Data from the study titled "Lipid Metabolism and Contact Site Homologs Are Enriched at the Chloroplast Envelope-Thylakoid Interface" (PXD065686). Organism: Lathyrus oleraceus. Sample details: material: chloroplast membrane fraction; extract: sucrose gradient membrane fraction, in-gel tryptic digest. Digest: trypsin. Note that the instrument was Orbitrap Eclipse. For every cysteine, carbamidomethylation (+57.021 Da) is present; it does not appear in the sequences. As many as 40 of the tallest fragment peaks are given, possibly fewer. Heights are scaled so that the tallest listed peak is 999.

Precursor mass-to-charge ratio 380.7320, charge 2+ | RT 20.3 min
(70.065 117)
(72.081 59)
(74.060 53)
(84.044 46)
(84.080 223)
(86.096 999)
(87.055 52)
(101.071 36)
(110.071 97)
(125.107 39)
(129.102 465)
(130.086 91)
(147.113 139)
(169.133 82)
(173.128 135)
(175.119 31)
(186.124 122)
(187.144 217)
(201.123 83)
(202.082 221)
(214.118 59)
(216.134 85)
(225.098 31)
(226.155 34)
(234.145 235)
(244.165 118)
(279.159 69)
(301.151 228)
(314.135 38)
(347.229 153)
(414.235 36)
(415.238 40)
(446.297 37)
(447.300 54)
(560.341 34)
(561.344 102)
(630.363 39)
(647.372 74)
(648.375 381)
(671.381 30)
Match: LSNVLSK
Match probability: 0.99
Modified residues: none
Molecular formula: C33H61N9O11
Calculated mass: 759.4491 Da
Mass error: +0.5 ppm
Intensity explained: 68%
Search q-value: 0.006
Fragment annotation: 86.10 is imm(L/I) | 129.10 is y1-H2O | 234.15 is y2 | 301.15 is internal SNV | 84.08 is imm(K-NH3) | 202.08 is internal SN | 347.23 is y3 | 147.11 is y1 | 173.13 is a2 | 186.12 is internal NV-CO | 130.09 is y1-NH3 | 216.13 is y2-H2O | 201.12 is b2 | 647.37 is y6 | 72.08 is imm(V) | 214.12 is internal NV | 87.06 is imm(N) | 446.30 is y4 | 414.24 is b4 | 560.34 is y5